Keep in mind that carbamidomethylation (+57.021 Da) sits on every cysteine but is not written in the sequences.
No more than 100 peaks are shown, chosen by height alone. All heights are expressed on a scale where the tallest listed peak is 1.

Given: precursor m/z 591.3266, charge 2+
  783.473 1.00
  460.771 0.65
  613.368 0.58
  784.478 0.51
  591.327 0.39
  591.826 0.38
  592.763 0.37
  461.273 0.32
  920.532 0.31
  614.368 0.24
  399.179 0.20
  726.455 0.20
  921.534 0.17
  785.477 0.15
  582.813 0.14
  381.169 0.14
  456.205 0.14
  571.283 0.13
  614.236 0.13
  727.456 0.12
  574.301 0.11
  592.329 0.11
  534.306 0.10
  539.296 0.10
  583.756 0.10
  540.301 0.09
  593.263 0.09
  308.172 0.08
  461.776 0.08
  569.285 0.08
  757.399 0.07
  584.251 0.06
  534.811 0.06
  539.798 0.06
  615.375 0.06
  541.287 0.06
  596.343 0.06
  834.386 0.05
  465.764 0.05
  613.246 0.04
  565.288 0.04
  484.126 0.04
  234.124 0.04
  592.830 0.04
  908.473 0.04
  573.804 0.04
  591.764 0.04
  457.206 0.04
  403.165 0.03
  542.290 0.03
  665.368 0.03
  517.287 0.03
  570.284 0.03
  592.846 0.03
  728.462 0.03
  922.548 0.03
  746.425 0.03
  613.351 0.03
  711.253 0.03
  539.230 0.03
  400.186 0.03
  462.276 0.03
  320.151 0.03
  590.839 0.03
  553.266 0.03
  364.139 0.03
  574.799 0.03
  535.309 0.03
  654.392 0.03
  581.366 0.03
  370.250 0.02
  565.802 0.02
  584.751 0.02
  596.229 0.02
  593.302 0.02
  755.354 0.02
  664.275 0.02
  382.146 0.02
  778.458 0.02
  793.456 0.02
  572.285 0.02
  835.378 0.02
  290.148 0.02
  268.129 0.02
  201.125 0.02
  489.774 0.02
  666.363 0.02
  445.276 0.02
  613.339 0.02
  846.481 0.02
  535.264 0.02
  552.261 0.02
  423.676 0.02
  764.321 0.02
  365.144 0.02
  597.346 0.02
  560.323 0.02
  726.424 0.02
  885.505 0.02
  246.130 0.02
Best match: NFHGLPELVR
ID confidence: high, 99%
Alternatives: nothing close
PTMs: none
Molecular formula: C54H84N16O14
Calculated monoisotopic mass: 1180.6353 Da
Share of listed intensity explained: 72%
Bonds covered: 6 of 9
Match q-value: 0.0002
Order not shown by the fragments: P6-L8, V9-R10
Assignments:
mz,ion
613.368,y5
726.455,y6 +L
783.473,y7 +G
920.532,y8 +H
460.771,y8++
534.306,y9++ +F
399.179,b3 +NFH
456.205,b4 +G
569.285,b5 +L
908.473,b8 +PEL
370.250,y3-NH3
596.343,y5-NH3
381.169,b3-H2O
552.261,b5-NH3
234.124,a2
541.287,a5
582.813,parent-NH3++
591.327,parent++
308.172,int(HGL)
400.186,b3 13C
457.206,b4 13C
461.273,y8++ 13C
461.776,y8++ 13C2
462.276,y8++ 13C3
534.811,y9++ 13C
535.309,y9++ 13C2
542.290,a5 13C
570.284,b5 13C
591.826,parent++ 13C
592.329,parent++ 13C2
592.830,parent++ 13C3
597.346,y5-NH3 13C
614.368,y5 13C
615.375,y5 13C2
727.456,y6 13C
728.462,y6 13C2
784.478,y7 13C
785.477,y7 13C2
921.534,y8 13C

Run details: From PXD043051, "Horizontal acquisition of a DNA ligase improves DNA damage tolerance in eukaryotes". The sample is from Adineta vaga. The sample was digested using trypsin. Note that the instrument was timsTOF Pro.